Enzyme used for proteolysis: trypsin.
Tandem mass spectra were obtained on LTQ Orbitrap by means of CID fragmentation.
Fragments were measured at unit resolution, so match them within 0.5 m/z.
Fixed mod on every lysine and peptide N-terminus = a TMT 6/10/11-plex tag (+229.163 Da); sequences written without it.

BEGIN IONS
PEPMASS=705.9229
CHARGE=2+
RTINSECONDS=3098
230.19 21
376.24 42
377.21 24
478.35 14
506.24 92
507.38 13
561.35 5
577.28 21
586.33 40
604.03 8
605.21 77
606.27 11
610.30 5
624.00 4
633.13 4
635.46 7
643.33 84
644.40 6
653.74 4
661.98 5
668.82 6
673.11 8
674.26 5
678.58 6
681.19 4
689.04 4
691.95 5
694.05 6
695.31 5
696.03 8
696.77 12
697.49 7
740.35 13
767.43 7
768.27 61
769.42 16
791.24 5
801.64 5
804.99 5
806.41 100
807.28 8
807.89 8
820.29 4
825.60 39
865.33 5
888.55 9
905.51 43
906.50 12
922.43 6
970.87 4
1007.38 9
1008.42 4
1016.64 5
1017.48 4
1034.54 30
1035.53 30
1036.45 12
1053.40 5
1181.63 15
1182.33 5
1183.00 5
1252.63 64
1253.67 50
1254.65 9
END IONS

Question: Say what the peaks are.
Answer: {"376.24": "y1", "377.21": "b1", "478.35": "a2", "506.24": "b2", "507.38": "b2 M+1", "577.28": "a3", "586.33": "y3", "605.21": "b3", "606.27": "b3 M+1", "643.33": "y4", "644.40": "y4 M+1", "696.77": "precursor-18(2+)", "740.35": "a4", "768.27": "b4", "769.42": "b4 M+1", "806.41": "y5", "888.55": "y6-17", "905.51": "y6", "906.50": "y6 M+1", "922.43": "b6", "1016.64": "y7-18", "1034.54": "y7", "1035.53": "b7", "1036.45": "b7 M+1"}

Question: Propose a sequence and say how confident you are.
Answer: FEVYGPIK
Assignment confidence: 0.99

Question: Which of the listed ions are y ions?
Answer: y1, y3, y4, y5, y6 and y7.

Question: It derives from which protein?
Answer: U1 small nuclear ribonucleoprotein 70 kDa (SNRNP70, P08621), residues 123 to 130.

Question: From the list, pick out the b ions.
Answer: b1, b2, b3, b4, b6 and b7.